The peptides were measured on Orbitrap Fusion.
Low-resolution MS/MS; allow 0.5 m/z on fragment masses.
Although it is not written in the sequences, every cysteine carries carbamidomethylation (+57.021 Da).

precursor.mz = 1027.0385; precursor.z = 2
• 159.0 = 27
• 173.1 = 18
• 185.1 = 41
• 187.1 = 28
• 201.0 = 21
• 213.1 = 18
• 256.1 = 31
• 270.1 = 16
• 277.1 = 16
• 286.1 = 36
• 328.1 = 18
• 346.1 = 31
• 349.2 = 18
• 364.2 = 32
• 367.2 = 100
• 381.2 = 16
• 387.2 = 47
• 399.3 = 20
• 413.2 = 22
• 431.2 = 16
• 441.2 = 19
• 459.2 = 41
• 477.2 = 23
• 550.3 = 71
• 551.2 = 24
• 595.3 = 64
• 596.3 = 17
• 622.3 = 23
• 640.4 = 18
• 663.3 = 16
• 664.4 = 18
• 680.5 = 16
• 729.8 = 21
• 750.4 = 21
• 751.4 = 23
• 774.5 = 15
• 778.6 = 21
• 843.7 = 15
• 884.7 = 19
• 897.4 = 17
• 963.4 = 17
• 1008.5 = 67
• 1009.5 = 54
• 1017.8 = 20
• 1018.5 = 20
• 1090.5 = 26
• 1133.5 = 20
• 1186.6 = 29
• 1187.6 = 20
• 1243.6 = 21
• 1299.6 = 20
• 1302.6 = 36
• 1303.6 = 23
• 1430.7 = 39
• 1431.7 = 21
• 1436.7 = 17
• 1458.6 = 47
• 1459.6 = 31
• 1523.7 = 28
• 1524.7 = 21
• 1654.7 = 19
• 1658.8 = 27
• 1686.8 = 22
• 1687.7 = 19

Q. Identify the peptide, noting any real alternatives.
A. SVVLMSHLGR[Label:13C(6)15N(4)]PDGVPMPDK[Label:13C(6)15N(2)]
Assignment confidence: firm, 99%

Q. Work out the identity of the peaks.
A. 270.1 [y2], 367.2 [y3], 595.3 [y5], 751.4 [y7], 963.4 [y9], 1186.6 [y11], 1299.6 [y12], 1436.7 [y13], 1523.7 [y14], 1654.7 [y15], 884.7 [y16²⁺], 187.1 [b2], 286.1 [b3], 399.3 [b4], 1090.5 [b10], 1302.6 [b12], 680.5 [b13²⁺], 1458.6 [b14], 778.6 [b15²⁺], 1686.8 [b16], 349.2 [y3-H2O], 381.2 [b4-H2O], 159.0 [a2], 1658.8 [a16], 596.3 [y5+i], 1303.6 [b12+i], 1459.6 [b14+i], 1524.7 [y14+i], 1687.7 [b16+i]

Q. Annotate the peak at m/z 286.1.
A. m/z 286.1 is labelled b3, which refers to the first 3 residues (SVV), charge 1+.

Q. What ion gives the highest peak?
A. Identity of m/z 367.2: y3 - the last 3 residues (PDK), charge 1+.

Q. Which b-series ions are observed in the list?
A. b2, b3, b4, b10, b12, b13, b14, b15 and b16.

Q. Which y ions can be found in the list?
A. y2, y3, y5, y7, y9, y11, y12, y13, y14, y15 and y16.